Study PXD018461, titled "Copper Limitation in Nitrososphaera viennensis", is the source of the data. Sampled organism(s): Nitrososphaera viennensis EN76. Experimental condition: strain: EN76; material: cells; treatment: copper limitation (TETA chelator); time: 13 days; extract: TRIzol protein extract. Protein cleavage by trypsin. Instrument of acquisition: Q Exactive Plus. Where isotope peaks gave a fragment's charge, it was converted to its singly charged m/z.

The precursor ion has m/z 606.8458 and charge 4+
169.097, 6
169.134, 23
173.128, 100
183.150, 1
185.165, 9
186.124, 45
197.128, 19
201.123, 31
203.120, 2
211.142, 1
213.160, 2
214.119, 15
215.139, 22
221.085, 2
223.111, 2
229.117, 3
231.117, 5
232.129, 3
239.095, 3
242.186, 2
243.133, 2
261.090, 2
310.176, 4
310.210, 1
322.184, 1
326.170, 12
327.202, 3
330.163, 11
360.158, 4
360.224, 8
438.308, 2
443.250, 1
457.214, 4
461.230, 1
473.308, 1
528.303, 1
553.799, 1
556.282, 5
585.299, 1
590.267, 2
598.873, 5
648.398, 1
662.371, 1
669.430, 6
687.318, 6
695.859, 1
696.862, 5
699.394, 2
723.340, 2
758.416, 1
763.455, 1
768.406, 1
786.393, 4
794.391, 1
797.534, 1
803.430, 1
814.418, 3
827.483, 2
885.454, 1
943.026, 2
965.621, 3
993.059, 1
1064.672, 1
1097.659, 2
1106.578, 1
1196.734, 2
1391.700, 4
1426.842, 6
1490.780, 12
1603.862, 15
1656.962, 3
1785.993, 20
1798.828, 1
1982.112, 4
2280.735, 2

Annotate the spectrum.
{"y2 +VN": 232.129, "y3 +K": 360.224, "y4 +I": 473.308, "y6 +PV": 669.430, "y7 +K": 797.534, "y10 +GKD": 1097.659, "y11 +V": 1196.734, "y11^2+": 598.873, "y12^2+ +V": 648.398, "y13 +M": 1426.842, "y14^2+ +V": 763.455, "y15 +M": 1656.962, "y16 +E": 1785.993, "y17^2+ +V": 943.026, "y18 +P": 1982.112, "b2 +TV": 201.123, "b3 +E": 330.163, "b4 +L": 443.250, "b7 +PVE": 768.406, "b15^2+": 814.418, "y2-18": 214.119, "a2": 173.128, "internal-PV-28": 169.134, "internal-LP-28": 183.150, "internal-VI-28": 185.165, "internal-GK": 186.124, "internal-PV": 197.128, "internal-MV-28": 203.120, "internal-LP": 211.142, "internal-VI": 213.160, "internal-EL-28": 215.139, "internal-VE": 229.117, "internal-MV": 231.117, "internal-IK": 242.186, "internal-EL": 243.133, "internal-EM": 261.090, "internal-LPV": 310.210, "internal-PVE": 326.170, "internal-VEM": 360.158, "internal-KPVI": 438.308, "internal-PVEM": 457.214, "internal-PVEMV": 556.282, "internal-PVEMVM": 687.318}

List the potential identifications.
TVELPVEMVMVVGKDKPVIKVN 0.99

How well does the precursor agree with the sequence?
The calculated value is m/z 606.8456, and the resulting error is +0.4 ppm.

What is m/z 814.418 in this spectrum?
At m/z 814.418: b15^2+, corresponding to the first 15 residues (TVELPVEMVMVVGKD), charge 2+.